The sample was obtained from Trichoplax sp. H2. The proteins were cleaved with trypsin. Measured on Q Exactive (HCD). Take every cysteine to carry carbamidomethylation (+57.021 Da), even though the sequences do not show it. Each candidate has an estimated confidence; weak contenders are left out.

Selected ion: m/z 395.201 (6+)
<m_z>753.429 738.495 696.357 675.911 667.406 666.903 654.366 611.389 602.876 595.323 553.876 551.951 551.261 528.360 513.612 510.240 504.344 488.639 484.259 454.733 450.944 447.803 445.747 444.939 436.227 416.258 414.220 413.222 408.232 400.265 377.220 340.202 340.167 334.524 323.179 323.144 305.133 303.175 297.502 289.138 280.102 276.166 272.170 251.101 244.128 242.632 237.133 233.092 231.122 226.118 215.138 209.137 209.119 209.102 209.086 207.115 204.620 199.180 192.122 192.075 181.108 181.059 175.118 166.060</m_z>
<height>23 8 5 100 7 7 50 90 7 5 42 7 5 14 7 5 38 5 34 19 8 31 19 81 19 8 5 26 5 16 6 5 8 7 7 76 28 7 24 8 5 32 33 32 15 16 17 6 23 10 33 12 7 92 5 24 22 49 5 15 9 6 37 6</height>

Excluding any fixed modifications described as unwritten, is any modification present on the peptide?
No.

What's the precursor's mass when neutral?
It comes to 2365.162 Da, via (m/z − 1.00728) × 6.

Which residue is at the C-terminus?
That is arginine (R).

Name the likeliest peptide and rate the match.
- AHNIDYDKEFDKHVGIAHTR | 0.99

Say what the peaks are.
y1+	175.118
a2+	181.108
y3++	207.115
b2+	209.102
y4++	242.632
y2+	276.166
y8+++	297.502
b3-H2O+	305.133
b3+	323.144
y9+++	340.202
y7++	377.220
a4+	408.232
y3+	413.222
b4+	436.227
y8++	445.747
y4+	484.259
b5+	551.261
y6+	654.366
y12-H2O++	696.357
y7+	753.429

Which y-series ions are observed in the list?
y1, y2, y3, y4, y6, y7, y8 and y9.